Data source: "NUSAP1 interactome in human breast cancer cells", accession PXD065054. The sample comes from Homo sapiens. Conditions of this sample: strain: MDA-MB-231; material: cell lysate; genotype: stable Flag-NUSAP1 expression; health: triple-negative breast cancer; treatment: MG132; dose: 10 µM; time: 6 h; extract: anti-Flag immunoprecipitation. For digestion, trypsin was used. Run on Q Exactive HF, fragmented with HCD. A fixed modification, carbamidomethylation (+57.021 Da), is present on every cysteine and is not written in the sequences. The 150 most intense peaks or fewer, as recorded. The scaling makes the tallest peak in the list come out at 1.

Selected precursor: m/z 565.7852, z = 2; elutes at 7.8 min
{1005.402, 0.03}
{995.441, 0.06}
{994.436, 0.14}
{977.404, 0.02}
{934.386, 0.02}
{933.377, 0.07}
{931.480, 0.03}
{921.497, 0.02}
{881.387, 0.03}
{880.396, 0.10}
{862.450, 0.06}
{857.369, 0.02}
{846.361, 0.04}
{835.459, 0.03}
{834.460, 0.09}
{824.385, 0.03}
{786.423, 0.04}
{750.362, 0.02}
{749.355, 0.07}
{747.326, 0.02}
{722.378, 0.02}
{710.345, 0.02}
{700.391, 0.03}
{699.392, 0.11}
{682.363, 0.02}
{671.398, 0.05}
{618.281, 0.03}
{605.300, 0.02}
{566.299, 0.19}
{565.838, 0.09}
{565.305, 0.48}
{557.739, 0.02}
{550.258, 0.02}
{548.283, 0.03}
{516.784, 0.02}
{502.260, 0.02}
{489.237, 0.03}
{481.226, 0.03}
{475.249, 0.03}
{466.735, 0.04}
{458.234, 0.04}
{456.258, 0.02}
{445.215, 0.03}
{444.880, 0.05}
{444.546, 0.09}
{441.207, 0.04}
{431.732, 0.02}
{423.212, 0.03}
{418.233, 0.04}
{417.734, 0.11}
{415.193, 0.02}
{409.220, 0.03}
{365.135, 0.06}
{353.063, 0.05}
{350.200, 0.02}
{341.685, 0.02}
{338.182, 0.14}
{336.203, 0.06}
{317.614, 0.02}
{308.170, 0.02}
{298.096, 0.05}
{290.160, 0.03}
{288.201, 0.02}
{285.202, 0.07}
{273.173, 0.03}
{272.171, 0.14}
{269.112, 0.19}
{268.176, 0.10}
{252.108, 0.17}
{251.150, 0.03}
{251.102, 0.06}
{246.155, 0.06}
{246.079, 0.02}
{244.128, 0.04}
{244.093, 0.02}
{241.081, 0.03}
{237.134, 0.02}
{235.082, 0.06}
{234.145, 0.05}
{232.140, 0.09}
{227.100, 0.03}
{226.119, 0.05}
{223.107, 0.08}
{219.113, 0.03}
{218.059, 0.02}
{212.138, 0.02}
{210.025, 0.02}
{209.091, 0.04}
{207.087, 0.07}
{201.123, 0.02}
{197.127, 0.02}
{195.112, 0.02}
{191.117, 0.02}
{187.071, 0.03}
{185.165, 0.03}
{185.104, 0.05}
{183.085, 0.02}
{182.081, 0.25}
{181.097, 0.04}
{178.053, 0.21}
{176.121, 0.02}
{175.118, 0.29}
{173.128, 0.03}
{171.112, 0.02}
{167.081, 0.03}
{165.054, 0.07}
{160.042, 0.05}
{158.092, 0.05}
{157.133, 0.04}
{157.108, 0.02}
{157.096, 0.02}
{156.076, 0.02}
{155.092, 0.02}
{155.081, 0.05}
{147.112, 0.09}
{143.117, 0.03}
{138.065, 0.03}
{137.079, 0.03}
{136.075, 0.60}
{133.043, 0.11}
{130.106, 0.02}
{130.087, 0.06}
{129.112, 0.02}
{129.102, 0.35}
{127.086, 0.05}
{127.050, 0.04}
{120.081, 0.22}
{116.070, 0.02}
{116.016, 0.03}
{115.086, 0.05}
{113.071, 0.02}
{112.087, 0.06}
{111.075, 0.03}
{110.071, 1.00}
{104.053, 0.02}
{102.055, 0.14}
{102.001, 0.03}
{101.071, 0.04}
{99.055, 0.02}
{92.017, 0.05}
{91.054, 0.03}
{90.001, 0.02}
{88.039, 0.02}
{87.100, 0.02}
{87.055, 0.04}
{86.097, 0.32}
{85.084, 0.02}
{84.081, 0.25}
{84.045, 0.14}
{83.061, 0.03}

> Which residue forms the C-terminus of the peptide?
Y = tyrosine.

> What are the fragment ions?
182.081 y1 +Y; 269.112 y2 +S; 846.361 y7; 285.202 b2 +KR; 699.392 b6; 350.200 b6^2; 862.450 b7 +Y; 431.732 b7^2; 475.249 b8^2 +S; 251.102 y2-H2O; 268.176 b2-NH3; 682.363 b6-NH3; 341.685 b6-NH3^2; 423.212 b7-NH3^2; 931.480 b8-H2O; 466.735 b8-NH3^2; 671.398 a6; 834.460 a7; 84.081 imm(K-NH3); 112.087 imm(R-NH3); 129.112 imm(R); 136.075 imm(Y); 85.084 imm(K-NH3) M+1; 137.079 imm(Y) M+1; 183.085 y1 M+1; 700.391 b6 M+1; 835.459 a7 M+1

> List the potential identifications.
KRPPGYYSY, probability 95%